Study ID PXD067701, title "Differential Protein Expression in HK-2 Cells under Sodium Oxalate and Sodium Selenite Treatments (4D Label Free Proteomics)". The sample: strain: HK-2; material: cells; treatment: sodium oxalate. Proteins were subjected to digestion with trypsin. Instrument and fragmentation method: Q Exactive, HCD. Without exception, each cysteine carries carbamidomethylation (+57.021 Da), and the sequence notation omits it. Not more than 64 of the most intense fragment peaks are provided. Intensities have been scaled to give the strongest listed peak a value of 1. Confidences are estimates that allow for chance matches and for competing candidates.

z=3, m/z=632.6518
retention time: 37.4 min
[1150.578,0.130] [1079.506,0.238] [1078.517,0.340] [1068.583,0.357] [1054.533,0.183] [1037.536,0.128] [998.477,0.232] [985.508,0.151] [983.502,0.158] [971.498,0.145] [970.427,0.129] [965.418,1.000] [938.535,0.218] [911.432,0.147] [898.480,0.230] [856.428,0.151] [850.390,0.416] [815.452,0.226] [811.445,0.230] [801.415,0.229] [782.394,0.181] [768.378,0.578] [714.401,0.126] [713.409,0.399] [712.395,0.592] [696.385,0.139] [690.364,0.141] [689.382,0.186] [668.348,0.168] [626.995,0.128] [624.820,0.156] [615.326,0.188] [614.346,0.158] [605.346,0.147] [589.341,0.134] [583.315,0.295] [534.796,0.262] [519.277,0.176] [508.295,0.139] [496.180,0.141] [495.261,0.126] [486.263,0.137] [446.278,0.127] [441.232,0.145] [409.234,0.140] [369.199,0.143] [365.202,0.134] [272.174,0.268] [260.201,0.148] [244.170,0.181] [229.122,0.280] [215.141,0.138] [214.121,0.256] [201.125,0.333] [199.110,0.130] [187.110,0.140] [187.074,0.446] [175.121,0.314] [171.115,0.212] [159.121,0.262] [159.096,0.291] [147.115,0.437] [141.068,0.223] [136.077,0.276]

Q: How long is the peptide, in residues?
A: Number of residues: 16.

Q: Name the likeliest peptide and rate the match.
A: RPDALDNESWGFVHPR
Confidence: confident
Alternative assignments: none

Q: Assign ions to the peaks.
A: y1+ 175.121; y2+ 272.174; y3+ 409.234; y4+ 508.295; y6+ 712.395; y7+ 898.480; y8+ 985.508; b3+ 369.199; b6+ 668.348; b7+ 782.394; b8+ 911.432; b9+ 998.477; y7-NH3++ 441.232; imm(W) 159.096

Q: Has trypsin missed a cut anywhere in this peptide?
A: Zero.

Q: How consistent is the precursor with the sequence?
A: The calculated m/z comes out at 632.6431, for an error of +13.8 ppm.